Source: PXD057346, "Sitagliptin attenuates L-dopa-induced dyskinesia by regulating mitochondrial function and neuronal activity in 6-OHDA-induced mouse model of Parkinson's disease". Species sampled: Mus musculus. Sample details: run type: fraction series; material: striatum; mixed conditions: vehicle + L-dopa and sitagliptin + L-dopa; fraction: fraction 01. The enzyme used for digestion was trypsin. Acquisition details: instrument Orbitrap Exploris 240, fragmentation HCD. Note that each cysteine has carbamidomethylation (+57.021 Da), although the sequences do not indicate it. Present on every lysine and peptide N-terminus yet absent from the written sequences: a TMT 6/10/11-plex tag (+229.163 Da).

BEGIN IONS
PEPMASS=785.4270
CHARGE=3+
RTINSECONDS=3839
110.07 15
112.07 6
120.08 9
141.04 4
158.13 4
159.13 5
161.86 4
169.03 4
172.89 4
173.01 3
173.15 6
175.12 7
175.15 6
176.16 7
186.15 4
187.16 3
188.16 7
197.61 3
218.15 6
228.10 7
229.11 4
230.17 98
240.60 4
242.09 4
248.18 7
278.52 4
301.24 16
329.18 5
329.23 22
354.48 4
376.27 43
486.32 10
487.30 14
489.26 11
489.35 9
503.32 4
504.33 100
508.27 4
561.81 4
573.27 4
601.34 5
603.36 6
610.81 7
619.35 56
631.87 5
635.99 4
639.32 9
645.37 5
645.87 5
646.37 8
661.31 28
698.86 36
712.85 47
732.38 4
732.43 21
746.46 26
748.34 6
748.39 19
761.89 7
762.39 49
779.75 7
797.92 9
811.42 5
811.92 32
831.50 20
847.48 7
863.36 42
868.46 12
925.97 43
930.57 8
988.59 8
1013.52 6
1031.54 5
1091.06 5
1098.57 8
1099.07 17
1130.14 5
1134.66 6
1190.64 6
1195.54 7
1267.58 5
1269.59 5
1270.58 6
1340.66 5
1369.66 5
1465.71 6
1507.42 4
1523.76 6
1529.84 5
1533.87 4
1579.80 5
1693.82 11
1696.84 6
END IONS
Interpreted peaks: 376.27 is y1; 504.33 is y2; 619.35 is y3; 732.43 is y4; 831.50 is y5; 930.57 is y6; 1134.66 is y8; 746.46 is y9++; 847.48 is y11++; 1013.52 is y14++; 329.23 is b1; 489.26 is b2; 661.31 is b4; 748.34 is b5; 863.36 is b6; 610.81 is b7++; 639.32 is b8++; 712.85 is b9++; 1523.76 is b10; 762.39 is b10++; 811.92 is b11++; 868.46 is b12++; 925.97 is b13++; 486.32 is y2-H2O; 487.30 is y2-NH3; 601.34 is y3-H2O; 301.24 is a1; 779.75 is precursor-NH3+++; 229.11 is int(IN(deam)); 120.08 is imm(F); 230.17 is whole tag
Match: VCGDSDKGFVVIN(deam)QK
Est. probability: 0.99
Mods: deamidation on N13; Chemical formula: C95[13C]12H175N22[15N]3O31S; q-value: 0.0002; Protein match: T-complex protein 1 subunit zeta (Cct6a, P80317); Protein positions: 281-295